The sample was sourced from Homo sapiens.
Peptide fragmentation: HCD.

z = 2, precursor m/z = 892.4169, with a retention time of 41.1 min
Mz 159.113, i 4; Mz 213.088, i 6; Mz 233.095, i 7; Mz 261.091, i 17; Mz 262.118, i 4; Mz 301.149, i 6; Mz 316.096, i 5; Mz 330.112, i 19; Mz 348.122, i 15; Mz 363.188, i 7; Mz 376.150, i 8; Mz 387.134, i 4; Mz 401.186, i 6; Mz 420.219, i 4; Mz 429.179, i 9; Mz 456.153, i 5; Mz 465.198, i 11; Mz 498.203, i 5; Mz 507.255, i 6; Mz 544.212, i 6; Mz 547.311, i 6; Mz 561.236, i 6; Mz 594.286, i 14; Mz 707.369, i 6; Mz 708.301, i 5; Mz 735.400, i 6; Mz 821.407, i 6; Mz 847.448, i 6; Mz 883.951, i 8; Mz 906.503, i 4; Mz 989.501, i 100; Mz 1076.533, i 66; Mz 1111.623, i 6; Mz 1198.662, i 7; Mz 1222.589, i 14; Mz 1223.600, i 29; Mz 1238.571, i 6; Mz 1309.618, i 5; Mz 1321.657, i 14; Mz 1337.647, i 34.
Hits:
- MESVNFSPANLSSTGSR 99%
Error: -0.8 ppm | Matched intensity: 71% | Protein's organism: Homo sapiens | Neutral mass: 1782.819 Da | Order not fixed by the main ion series: M1-E2, P8-A9, T14-R17
Identified fragments: 989.501: y10, 1076.533: y11, 1337.647: y13, 1223.600: y12, 330.112: b3-18, 261.091: b2, 348.122: b3, 594.286: y6, 429.179: b4-18, 233.095: a2, 561.236: b5, 507.255: y5, 301.149: internal SVN, 707.369: y7, 821.407: y8, 544.212: b5-17, 708.301: b6, 262.118: internal NF, 420.219: y4